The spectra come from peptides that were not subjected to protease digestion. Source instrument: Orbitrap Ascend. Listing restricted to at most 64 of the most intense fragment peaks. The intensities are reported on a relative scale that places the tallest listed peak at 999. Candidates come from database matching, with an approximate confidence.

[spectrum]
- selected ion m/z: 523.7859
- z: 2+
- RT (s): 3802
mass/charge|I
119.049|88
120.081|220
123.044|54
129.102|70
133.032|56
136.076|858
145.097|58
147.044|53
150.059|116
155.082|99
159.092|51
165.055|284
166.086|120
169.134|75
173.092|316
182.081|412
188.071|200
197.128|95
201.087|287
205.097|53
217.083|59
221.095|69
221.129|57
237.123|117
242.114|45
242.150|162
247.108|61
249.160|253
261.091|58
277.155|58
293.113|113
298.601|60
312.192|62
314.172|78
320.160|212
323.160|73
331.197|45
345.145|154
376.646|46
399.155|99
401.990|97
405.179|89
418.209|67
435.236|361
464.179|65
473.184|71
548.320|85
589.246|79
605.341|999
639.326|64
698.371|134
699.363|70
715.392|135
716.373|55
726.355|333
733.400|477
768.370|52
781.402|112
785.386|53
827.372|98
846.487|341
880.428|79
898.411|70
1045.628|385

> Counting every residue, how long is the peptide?
Residue count: 9.

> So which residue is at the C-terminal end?
It is tyrosine (Y).

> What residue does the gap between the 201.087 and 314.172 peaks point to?
The observed gap, 113.085, agrees with the residue mass of leucine or isoleucine (L/I), 113.084.

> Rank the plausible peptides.
* AELQGIPRY: 0.99

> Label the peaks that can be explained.
182.08 y1
435.24 y3
548.32 y4
605.34 y5
733.40 y6
846.49 y7
201.09 b2
314.17 b3
418.21 y3-NH3
716.37 y6-NH3
173.09 a2
242.15 int LQ
136.08 imm Y

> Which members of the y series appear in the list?
y1, y3, y4, y5, y6 and y7.

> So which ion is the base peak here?
The annotation at m/z 605.341 is y5, which stands for the last 5 residues (GIPRY), charge 1+.